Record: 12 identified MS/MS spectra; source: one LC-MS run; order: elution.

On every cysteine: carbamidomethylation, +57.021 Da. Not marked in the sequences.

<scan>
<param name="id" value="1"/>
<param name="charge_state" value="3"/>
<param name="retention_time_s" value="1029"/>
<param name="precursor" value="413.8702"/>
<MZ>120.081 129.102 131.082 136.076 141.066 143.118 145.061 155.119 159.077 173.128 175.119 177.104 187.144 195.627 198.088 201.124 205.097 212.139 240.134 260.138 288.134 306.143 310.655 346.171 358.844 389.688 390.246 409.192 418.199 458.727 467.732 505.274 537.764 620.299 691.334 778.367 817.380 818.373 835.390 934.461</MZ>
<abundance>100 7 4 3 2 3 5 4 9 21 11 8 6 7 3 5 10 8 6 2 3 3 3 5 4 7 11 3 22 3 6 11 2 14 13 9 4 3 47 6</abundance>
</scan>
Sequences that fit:
#1 FGTVGSADDSKR 0.99
Fragment matches:
imm F 120.08
internal GT-CO 131.08
internal GT-H2O 141.07
internal GS 145.06
internal GT 159.08
internal TV-CO 173.13
y1 175.12
a2 177.10
y3²⁺ 195.63
internal TV 201.12
b2 205.10
b3-H2O 288.13
b3 306.14
y5²⁺ 310.66
y6²⁺ 346.17
y7²⁺ 389.69
y3 390.25
y8-H2O²⁺ 409.19
y8²⁺ 418.20
y9-H2O²⁺ 458.73
y9²⁺ 467.73
y4 505.27
y11-H2O²⁺ 537.76
b7 620.30
y6 691.33
y7 778.37
y8-H2O 817.38
y8-NH3 818.37
y8 835.39
y9 934.46

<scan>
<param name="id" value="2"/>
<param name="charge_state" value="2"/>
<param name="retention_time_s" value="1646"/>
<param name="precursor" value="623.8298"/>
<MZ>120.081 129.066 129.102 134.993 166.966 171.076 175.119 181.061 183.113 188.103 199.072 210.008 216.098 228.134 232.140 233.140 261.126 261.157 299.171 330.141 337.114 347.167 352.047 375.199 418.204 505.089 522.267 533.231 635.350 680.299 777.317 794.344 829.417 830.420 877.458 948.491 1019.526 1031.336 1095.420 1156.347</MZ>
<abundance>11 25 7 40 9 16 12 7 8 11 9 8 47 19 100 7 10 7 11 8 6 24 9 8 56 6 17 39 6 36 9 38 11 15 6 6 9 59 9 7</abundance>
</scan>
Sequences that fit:
#1 INAANQIFNNK 0.90
Fragment matches:
imm F 120.08
y1-H2O 129.10
b2 228.13
y2 261.16
b3 299.17
y3 375.20
y4 522.27
y5 635.35
y7 877.46
y8 948.49
y9 1019.53

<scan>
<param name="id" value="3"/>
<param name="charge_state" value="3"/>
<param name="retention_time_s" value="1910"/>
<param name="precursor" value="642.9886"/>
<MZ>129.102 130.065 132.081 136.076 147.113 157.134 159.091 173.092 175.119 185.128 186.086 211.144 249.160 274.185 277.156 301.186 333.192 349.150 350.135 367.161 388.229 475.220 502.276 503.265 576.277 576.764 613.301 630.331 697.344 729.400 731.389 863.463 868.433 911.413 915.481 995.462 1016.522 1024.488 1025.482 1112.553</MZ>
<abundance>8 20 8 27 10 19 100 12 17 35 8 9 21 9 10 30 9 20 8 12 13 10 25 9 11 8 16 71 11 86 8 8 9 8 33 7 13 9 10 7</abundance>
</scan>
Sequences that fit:
#1 LAANQNNANTWVQNNVR 0.99
Fragment matches:
a2 157.13
imm W 159.09
y1 175.12
b2 185.13
internal AN 186.09
y2 274.19
y3 388.23
y4 502.28
y5-NH3 613.30
y5 630.33
y6 729.40
y7 915.48
b10-NH3 995.46
y8 1016.52
y9-H2O 1112.55

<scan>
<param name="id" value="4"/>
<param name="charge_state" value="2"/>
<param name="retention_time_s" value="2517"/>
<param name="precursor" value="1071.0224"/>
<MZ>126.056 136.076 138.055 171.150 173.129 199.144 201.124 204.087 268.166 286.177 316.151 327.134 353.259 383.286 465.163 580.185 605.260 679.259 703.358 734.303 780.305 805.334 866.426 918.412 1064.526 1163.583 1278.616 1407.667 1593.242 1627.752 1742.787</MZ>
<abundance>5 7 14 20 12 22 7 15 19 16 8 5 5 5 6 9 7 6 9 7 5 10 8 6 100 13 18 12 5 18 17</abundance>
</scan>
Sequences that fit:
#1 VVSIDGYEDVPTYNEEALK 0.99
Fragment matches:
imm Y 136.08
a2 171.15
internal SI-CO 173.13
b2 199.14
internal SI 201.12
b3-H2O 268.17
b3 286.18
internal SID 316.15
internal DGYE 465.16
internal PTYNE 605.26
y6 703.36
internal PTYNEE 734.30
y7 866.43
y9 1064.53
y10 1163.58
y11 1278.62
y12 1407.67
y14 1627.75
y15 1742.79

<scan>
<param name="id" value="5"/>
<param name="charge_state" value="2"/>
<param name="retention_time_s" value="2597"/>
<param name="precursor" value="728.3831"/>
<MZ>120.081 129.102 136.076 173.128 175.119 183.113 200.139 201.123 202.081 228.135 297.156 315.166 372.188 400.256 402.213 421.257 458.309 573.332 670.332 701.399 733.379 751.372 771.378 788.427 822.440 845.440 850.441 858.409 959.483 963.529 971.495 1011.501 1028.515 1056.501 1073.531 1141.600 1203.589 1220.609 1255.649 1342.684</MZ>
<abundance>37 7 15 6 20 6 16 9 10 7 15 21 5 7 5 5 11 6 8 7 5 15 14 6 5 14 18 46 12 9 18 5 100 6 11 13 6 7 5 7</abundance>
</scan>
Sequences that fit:
#1 ISNIGLSTSFNFR 0.99
Fragment matches:
imm F 120.08
a2 173.13
y1 175.12
b2-H2O 183.11
internal NI-CO 200.14
b2 201.12
internal SN 202.08
internal NI 228.14
b3-H2O 297.16
b3 315.17
internal SNIG 372.19
y5 670.33
y6 771.38
y7 858.41
y8 971.50
y9 1028.52
y10 1141.60
y11 1255.65
y12 1342.68

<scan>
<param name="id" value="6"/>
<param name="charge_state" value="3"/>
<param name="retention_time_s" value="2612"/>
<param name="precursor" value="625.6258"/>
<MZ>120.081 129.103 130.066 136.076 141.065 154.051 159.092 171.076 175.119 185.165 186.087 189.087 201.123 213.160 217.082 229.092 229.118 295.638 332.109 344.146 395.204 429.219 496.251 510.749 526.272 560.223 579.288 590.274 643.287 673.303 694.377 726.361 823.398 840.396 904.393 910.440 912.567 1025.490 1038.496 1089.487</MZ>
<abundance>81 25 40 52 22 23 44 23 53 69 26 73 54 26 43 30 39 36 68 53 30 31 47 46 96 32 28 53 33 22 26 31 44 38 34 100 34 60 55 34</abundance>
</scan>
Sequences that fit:
#1 SEDIDIIGQNFM(ox)TGYR 0.99
Fragment matches:
imm F 120.08
imm Y 136.08
y1 175.12
a2 189.09
b2 217.08
b3 332.11
internal DID 344.15
y3 395.20
y4 496.25
b5 560.22
y5-CH4SO 579.29
y5 643.29
b6 673.30
y6-CH4SO 726.36
y7-CH4SO 840.40
y7 904.39
y9 1089.49

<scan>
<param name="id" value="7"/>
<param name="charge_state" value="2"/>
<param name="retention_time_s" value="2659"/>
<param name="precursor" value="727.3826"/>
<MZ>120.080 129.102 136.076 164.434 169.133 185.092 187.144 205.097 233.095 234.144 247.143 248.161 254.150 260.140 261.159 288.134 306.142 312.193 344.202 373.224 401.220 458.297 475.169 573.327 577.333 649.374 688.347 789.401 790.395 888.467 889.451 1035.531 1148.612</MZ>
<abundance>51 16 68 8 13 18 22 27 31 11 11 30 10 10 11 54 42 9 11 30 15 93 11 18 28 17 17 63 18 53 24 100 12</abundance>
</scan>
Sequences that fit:
#1 FGTIFVTDDPITK 0.99
Fragment matches:
imm F 120.08
y1-H2O 129.10
b2 205.10
internal FV 247.14
y2 248.16
internal IF 261.16
b3-H2O 288.13
b3 306.14
internal PIT 312.19
b4-H2O 401.22
y4 458.30
y5 573.33
y6 688.35
y7 789.40
y8 888.47
y9 1035.53
y10 1148.61

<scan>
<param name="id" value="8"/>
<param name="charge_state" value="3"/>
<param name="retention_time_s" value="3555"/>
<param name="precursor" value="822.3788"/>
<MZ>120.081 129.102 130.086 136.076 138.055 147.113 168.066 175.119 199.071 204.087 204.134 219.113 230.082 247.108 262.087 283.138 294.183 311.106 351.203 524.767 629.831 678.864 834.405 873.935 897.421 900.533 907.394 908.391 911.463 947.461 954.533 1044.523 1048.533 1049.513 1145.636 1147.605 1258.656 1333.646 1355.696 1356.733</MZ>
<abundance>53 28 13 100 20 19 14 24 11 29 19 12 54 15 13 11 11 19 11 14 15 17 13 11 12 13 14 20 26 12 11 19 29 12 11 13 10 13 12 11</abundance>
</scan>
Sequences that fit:
#1 YM(ox)NM(ox)FDAQVDAVHSALSAMGFK 0.90
Fragment matches:
imm F 120.08
y1-H2O 129.10
y1-NH3 130.09
imm Y 136.08
y1 147.11
b2-CH4SO 247.11
internal M(ox)N 262.09
y2 294.18
b2 311.11
y3 351.20
y10²⁺ 524.77
y17²⁺ 873.94
y9 911.46
y18²⁺ 947.46
y10 1048.53
y11 1147.61
y13 1333.65

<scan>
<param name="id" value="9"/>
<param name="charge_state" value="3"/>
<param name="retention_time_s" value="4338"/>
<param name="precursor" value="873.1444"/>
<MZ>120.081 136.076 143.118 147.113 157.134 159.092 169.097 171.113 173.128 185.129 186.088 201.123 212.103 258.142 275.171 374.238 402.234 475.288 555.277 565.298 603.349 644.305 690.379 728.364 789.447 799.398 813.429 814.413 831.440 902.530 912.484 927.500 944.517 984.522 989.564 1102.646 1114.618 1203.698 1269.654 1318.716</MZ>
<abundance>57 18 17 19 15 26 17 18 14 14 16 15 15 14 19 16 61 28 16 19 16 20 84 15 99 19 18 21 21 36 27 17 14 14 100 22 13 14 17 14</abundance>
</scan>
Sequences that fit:
#1 GLFGNTAGILGLGQDTLSIVSQTVQK 0.99
Fragment matches:
imm F 120.08
a2 143.12
y1 147.11
b2 171.11
internal LS-CO 173.13
internal GQ 186.09
internal LS 201.12
y2-NH3 258.14
y2 275.17
y3 374.24
y4 475.29
y5 603.35
b7-NH3 644.31
y6 690.38
y7 789.45
b9-H2O 813.43
b9-NH3 814.41
b9 831.44
y8 902.53
b10-NH3 927.50
b10 944.52
b11-NH3 984.52
y9 989.56
y10 1102.65
b12 1114.62
y11 1203.70
y12 1318.72

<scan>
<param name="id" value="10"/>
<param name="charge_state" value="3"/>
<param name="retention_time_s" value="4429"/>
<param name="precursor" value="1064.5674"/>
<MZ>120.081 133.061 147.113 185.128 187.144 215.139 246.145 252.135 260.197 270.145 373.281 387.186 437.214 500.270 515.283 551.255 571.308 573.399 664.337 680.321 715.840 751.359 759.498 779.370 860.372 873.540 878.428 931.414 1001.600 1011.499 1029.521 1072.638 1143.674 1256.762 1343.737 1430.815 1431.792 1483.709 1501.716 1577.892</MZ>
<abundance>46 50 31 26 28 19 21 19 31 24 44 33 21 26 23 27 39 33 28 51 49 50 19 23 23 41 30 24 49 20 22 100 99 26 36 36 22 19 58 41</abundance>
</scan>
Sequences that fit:
#1 ALSDLAGGGSSLSNEAAIFSSLAAQNSVTVLLK 0.99
Fragment matches:
imm F 120.08
y1 147.11
b2 185.13
y3²⁺ 187.14
y2 260.20
y3 373.28
b4 387.19
b5 500.27
b6 571.31
y5 573.40
y7 759.50
y8 873.54
y9 1001.60
b12-H2O 1011.50
b12 1029.52
y10 1072.64
y11 1143.67
y12 1256.76
y14 1430.82
b17-H2O 1483.71
b17 1501.72
y15 1577.89

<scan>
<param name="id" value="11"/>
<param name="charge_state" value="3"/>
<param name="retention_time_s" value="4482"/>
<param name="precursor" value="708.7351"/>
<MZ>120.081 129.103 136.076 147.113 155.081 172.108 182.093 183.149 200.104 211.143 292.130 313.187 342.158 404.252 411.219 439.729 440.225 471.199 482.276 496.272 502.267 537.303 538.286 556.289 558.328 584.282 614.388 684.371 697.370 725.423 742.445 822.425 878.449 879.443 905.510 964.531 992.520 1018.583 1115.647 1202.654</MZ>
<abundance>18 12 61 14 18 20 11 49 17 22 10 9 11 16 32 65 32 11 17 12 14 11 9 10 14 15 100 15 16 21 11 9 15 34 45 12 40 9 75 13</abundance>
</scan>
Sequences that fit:
#1 QALLEFHGIPIYQPLSGLK 0.99
Fragment matches:
imm F 120.08
y1-H2O 129.10
imm Y 136.08
y1 147.11
a2 172.11
b2-H2O 182.09
internal IP-CO 183.15
b2 200.10
internal IP 211.14
internal YQ 292.13
b3 313.19
internal FHG 342.16
y4 404.25
b7-H2O²⁺ 411.22
b8-H2O²⁺ 439.73
b8-NH3²⁺ 440.23
internal EFHG 471.20
b9-H2O²⁺ 496.27
internal PIYQ 502.27
b5-H2O 537.30
b5-NH3 538.29
y10²⁺ 558.33
y6 614.39
b6-H2O 684.37
y7-NH3 725.42
y7 742.45
b8-H2O 878.45
b8-NH3 879.44
y8 905.51
b9-NH3 992.52
y10 1115.65
b11-NH3 1202.65

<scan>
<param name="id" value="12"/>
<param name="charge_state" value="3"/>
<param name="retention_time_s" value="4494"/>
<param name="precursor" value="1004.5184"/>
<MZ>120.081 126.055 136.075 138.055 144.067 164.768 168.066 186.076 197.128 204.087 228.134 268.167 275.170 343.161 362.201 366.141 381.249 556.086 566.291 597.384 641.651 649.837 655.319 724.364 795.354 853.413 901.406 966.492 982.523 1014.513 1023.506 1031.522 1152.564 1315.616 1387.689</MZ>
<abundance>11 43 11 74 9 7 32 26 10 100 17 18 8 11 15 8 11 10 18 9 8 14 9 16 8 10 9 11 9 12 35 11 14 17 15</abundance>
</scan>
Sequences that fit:
#1 NLDFAQAASLPVAILTAYEGLESAGFSAGK 0.90
Fragment matches:
imm F 120.08
imm Y 136.08
b2 228.13
internal PVA 268.17
y3 275.17
b3 343.16
y4 362.20
internal LPVA 381.25
y6 566.29
y8 724.36
y9 853.41
b9-NH3 901.41
y10 966.49
y20-NH3²⁺ 982.52
y11 1023.51
b10 1031.52
y12 1152.56
y13 1315.62

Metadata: The sample is from Olea europaea subsp. europaea. Recorded for this sample: strain: cultivar Galega vulgar, embryogenic line; material: conditioned culture medium (secretome). The protein sample was treated with trypsin for digestion. Which instrument? Orbitrap Exploris 240.